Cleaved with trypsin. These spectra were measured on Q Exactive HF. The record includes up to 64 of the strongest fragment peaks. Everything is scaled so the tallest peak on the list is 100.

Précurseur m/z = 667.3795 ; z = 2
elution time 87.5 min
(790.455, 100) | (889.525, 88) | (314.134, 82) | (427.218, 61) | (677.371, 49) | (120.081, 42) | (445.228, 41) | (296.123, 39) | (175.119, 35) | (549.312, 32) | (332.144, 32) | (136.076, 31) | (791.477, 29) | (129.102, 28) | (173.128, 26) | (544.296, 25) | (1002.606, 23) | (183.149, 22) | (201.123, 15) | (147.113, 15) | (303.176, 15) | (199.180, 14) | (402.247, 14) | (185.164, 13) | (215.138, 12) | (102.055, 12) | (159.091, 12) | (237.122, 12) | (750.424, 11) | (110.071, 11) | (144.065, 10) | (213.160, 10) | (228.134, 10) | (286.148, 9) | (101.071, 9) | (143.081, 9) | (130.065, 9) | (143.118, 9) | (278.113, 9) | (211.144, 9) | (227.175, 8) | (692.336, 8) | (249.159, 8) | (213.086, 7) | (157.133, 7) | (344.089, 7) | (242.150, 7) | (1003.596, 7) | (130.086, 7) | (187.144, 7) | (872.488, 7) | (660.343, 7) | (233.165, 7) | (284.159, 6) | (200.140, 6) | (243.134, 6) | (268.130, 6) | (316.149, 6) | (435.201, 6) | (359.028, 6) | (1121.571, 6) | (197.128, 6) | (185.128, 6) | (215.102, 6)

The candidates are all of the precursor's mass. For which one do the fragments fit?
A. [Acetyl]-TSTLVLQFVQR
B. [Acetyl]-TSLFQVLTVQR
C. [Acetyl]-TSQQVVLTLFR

A fits best. Matched b and y fragment ions: 12 for A, 4 for B and 2 for C.

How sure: almost certain
Assigned peaks: 175.119 = y(1) | 303.176 = y(2) | 402.247 = y(3) | 549.312 = y(4) | 677.371 = y(5) | 790.455 = y(6) | 889.525 = y(7) | 1002.606 = y(8) | 144.065 = b(1) | 332.144 = b(3) | 445.228 = b(4) | 544.296 = b(5) | 286.148 = y(2)-NH3 | 660.343 = y(5)-NH3 | 213.086 = b(2)-H2O | 314.134 = b(3)-H2O | 427.218 = b(4)-H2O | 185.164 = int(LV-CO) | 187.144 = int(TL-CO) | 197.128 = int(TL-H2O) | 200.140 = int(VQ-CO) | 213.160 = int(LV) | 215.138 = int(TL) | 228.134 = int(VQ) | 242.150 = int(LQ) | 101.071 = imm(Q) | 120.081 = imm(F)